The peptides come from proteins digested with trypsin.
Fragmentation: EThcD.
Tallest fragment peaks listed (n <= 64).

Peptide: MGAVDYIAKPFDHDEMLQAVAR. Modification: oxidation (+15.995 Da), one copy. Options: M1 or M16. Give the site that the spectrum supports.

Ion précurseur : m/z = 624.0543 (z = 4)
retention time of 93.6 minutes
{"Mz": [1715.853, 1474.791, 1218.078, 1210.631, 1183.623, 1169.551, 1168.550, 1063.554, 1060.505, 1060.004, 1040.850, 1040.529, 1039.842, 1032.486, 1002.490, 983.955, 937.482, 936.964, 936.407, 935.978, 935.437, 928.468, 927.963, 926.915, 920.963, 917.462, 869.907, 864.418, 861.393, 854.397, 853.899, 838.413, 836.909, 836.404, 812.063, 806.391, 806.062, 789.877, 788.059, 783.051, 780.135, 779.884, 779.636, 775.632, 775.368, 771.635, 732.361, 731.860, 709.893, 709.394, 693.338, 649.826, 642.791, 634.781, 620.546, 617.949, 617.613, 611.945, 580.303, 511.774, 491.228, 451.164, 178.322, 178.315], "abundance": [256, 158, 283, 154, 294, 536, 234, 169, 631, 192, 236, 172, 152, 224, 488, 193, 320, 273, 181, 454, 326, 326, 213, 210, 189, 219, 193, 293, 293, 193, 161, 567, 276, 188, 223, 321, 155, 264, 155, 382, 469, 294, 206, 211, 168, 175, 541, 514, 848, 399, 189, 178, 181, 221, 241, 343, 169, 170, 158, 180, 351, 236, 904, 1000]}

The ions c(5) at 491.228, c(13) 2+ at 731.860 and c(8) at 838.413 fit M16 and not M1. The location is M16: MGAVDYIAKPFDHDEM(+15.99)LQAVAR.

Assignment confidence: 99%
Ion assignments:
- y(14) 2+, 836.909
- y(21) 3+, 788.059
- z(8), 917.462
- z(9), 1032.486
- z(10), 1169.551
- z(11) 2+, 642.791
- z(15) 2+, 864.418
- z(16) 2+, 920.963
- z(17) 2+, 1002.490
- z(18) 2+, 1060.004
- c(5), 491.228
- c(8), 838.413
- c(10), 1063.554
- c(11), 1210.631
- c(13) 2+, 731.860
- c(15) 2+, 853.899
- c(17) 2+, 983.955
- c(21) 2+, 1168.550
- c(13) 2+ M+1, 732.361
- c(15) 2+ M+1, 854.397